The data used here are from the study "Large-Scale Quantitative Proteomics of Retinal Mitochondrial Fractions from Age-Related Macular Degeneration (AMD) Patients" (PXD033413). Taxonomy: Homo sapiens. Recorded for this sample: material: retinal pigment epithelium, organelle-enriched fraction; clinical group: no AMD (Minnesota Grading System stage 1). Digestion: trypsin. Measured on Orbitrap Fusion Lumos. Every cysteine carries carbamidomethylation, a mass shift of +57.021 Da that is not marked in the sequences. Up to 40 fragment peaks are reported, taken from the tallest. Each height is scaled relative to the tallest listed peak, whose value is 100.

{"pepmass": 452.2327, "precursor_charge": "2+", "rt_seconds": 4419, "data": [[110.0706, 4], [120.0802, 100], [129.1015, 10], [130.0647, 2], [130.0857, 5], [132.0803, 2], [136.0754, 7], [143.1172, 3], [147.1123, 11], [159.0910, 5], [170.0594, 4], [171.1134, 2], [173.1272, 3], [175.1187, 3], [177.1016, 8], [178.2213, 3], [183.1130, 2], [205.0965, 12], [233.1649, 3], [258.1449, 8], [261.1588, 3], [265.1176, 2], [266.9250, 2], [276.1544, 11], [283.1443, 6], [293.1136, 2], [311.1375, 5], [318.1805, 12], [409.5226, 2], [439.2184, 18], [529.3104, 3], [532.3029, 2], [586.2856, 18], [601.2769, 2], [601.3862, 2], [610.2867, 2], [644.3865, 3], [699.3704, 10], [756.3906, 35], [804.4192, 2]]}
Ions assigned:
Imm-F 120.0802
y(1)-H2O+ 129.1015
y(1)-NH3+ 130.0857
Imm-Y 136.0754
internal GL-CO 143.1172
y(1)+ 147.1123
internal GL 171.1134
a(2)+ 177.1016
b(2)+ 205.0965
internal LF-CO 233.1649
y(2)-H2O+ 258.1449
internal LF 261.1588
internal YE-CO 265.1176
y(2)+ 276.1544
internal FY-CO 283.1443
internal YE 293.1136
internal FY 311.1375
b(3)+ 318.1805
y(3)+ 439.2184
y(4)+ 586.2856
y(5)+ 699.3704
y(6)+ 756.3906
Potential peptides:
1) FGLFYEK [99%]
Formula: C46H62N8O11; Calculated monoisotopic mass: 902.4538 Da; Matched intensity: 86%; Bond coverage: 6 of 6; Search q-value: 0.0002; Protein match: Lysosome membrane protein 2 (SCARB2, Q14108); Position in protein: 199-205; Organism: Homo sapiens; Residues the ladder does not order: none